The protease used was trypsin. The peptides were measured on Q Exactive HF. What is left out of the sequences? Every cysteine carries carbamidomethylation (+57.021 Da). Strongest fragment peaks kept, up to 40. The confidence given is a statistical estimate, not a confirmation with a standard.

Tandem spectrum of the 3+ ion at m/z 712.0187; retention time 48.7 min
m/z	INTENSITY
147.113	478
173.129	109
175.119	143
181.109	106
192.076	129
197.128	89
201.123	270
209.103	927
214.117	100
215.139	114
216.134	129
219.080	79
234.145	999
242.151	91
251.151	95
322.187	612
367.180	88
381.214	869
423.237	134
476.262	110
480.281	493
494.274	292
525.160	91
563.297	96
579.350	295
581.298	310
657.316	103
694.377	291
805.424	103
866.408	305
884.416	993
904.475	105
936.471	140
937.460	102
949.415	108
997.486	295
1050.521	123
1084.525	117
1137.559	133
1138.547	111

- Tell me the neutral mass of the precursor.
  From (m/z − 1.00728) × 3 we get 2133.034 Da.

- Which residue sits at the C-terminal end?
  K (lysine).

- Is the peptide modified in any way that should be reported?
  None to report.

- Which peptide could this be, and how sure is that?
  AHLTASSTDLSNNQDVVFSK (confident)

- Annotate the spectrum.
  147.113 (y1) | 173.129 (int(LS-CO)) | 181.109 (a2) | 197.128 (int(LT-H2O)) | 201.123 (int(LS)) | 209.103 (b2) | 215.139 (int(LT)) | 216.134 (y2-H2O) | 234.145 (y2) | 251.151 (int(HL)) | 322.187 (b3) | 381.214 (y3) | 423.237 (b4) | 476.262 (b5-H2O) | 480.281 (y4) | 494.274 (b5) | 563.297 (b6-H2O) | 579.350 (y5) | 581.298 (b6) | 694.377 (y6) | 866.408 (b9-H2O) | 884.416 (b9) | 936.471 (y8) | 997.486 (b10) | 1050.521 (y9) | 1084.525 (b11) | 1137.559 (y10)